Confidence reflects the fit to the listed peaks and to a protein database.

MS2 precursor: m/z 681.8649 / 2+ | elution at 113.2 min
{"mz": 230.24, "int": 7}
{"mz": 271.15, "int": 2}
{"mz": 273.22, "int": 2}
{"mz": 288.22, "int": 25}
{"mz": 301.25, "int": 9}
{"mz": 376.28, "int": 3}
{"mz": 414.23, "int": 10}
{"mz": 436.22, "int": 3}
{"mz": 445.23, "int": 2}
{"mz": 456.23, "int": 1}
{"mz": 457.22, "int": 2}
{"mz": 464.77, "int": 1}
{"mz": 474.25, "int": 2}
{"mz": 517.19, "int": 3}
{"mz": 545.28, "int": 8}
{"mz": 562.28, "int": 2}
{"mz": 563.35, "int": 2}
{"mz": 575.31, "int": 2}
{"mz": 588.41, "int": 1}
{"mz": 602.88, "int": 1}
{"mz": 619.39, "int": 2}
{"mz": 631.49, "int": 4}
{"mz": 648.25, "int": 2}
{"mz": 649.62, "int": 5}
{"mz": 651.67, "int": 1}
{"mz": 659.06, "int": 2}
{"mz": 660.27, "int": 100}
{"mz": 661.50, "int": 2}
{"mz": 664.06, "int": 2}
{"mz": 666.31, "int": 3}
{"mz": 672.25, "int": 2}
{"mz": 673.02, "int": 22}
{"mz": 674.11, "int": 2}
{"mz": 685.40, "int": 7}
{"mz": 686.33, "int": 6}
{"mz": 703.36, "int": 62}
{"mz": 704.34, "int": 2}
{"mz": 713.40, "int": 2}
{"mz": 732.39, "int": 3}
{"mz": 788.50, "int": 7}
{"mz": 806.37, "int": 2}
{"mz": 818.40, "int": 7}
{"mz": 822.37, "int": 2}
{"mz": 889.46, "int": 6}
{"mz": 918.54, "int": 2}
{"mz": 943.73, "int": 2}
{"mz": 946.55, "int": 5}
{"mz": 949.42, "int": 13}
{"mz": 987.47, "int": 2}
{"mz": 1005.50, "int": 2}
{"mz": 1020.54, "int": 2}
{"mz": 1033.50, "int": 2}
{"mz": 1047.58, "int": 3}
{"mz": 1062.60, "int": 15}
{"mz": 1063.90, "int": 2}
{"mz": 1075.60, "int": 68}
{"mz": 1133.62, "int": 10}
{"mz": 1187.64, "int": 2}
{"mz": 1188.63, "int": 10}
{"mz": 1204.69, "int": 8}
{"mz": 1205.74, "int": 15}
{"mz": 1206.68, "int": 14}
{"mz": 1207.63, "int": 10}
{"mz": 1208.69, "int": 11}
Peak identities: 660.27 [b4], 1075.60 [b8], 703.36 [y6], 288.22 [y2], 673.02 [parent-H2O++], 1062.60 [y9], 949.42 [y8], 414.23 [b2], 1188.63 [b9], 301.25 [b1], 545.28 [b3], 788.50 [b5], 818.40 [y7], 685.40 [y6-H2O], 889.46 [b6], 946.55 [b7], 1047.58 [a8], 271.15 [y2-NH3], 704.34 [y6 isotope], 273.22 [a1], 474.25 [y4]
Putative IDs:
1) [TMT6plex]-ALMDQTGEIR: firm, 99%
Molecular formula: C54[13C]4H100N15[15N]O19S | Precursor mass error: -1.7 ppm | Bond coverage: 9 of 9 | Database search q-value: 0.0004 | Source protein: Glycine N-acyltransferase-like protein (Glyatl1, B1H250) | Position in protein: 220-229 | Species: Rattus norvegicus | Precursor neutral mass: 1361.715 Da | Specificity: one end was not made by the enzyme | Residues whose order the peaks leave open: none

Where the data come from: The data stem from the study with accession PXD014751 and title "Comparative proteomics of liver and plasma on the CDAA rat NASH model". The sample analysed here came from Rattus norvegicus. The protease here was trypsin. The instrument in this experiment was Orbitrap Fusion Lumos; ions were fragmented by CID. Fragment masses are of low resolution, good to about 0.5 m/z.